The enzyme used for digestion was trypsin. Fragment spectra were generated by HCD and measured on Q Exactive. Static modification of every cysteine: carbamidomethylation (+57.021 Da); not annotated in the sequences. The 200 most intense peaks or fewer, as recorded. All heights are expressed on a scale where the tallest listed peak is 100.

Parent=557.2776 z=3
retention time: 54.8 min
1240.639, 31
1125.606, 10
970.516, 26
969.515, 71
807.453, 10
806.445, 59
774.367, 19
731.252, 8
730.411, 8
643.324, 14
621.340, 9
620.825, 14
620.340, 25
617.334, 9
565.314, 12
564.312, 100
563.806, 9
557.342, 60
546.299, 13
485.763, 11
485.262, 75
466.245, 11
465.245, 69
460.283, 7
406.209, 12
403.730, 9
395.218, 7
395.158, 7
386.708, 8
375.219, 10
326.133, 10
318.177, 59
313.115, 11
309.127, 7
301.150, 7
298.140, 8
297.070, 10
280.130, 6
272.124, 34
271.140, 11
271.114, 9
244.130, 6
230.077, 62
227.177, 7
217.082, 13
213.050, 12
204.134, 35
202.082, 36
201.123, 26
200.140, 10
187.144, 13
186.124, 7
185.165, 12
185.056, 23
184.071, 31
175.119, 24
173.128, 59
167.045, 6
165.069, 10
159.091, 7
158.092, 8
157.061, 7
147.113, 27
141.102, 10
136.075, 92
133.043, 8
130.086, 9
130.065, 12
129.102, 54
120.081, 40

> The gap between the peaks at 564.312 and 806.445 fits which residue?
A residue mass of 242.138, that of lysine (K) with a diglycine remnant of ubiquitin, matches the observed gap of 242.133.

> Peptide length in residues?
14 residues.

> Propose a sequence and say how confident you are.
NDTVDGVYK[GG]VFNGK (almost certain)

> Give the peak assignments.
564.312 -> y5 | 136.075 -> imm(Y) | 485.262 -> y7^2 | 969.515 -> y7 | 465.245 -> y4 | 230.077 -> b2 | 173.128 -> int TV-28 | 806.445 -> y6 | 318.177 -> y3 | 129.102 -> y1-18 | 120.081 -> imm(F) | 202.082 -> a2 | 204.134 -> y2 | 272.124 -> int VDG | 1240.639 -> y10 | 147.113 -> y1 | 970.516 -> y7 M+1 | 201.123 -> int TV | 620.825 -> y10^2 | 217.082 -> int DT | 213.050 -> b2-17 | 406.209 -> int YK[GG] | 565.314 -> y5 M+1 | 485.763 -> y7^2 M+1 | 313.115 -> b3-18 | 466.245 -> y4 M+1 | 807.453 -> y6 M+1 | 1125.606 -> y9 | 403.730 -> y6^2 | 130.086 -> y1-17 | 186.124 -> y2-18 | 301.150 -> y3-17 | 395.218 -> y6-17^2